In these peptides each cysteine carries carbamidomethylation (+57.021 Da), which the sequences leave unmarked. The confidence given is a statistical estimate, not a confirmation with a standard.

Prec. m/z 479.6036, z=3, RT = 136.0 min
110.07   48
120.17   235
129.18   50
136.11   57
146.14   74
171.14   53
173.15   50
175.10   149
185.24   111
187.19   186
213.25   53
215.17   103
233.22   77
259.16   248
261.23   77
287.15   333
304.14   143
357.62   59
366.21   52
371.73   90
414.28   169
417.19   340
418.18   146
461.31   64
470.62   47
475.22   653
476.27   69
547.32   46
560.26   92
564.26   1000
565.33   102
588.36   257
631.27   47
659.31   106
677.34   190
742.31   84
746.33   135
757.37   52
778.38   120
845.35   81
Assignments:
mz,ion
175.10,y1 +R
304.14,y2 +E
417.19,y3 +L
564.26,y4 +F
677.34,y5 +I
778.38,y6 +T
287.15,b2 +(+26.02)-IF
475.22,b4 +MG
588.36,b5 +L
659.31,b6 +A
547.32,y4-NH3
371.73,b7-H2O 2+
259.16,a2
560.26,a5
120.17,immonium F
476.27,b4 iso1
565.33,y4 iso1
Proposed peptides: {"(+26.02)-IFMGLATIFLER": "90%"}
Mods: an acetaldehyde adduct on the N-terminus
Monoisotopic mass: 1435.7897 Da
Mass error: -0.5 ppm
Explained intensity: 69%
Cleavages seen: 9 of 11

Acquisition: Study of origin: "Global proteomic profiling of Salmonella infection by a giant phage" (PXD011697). The sample comes from Salmonella phage SPN3US. Recorded for this sample: material: cells; medium: M9CA medium with glucose. Cleavage enzyme: trypsin. Acquired on Orbitrap Fusion Lumos. The fragment scans are low resolution (about ±0.5 m/z).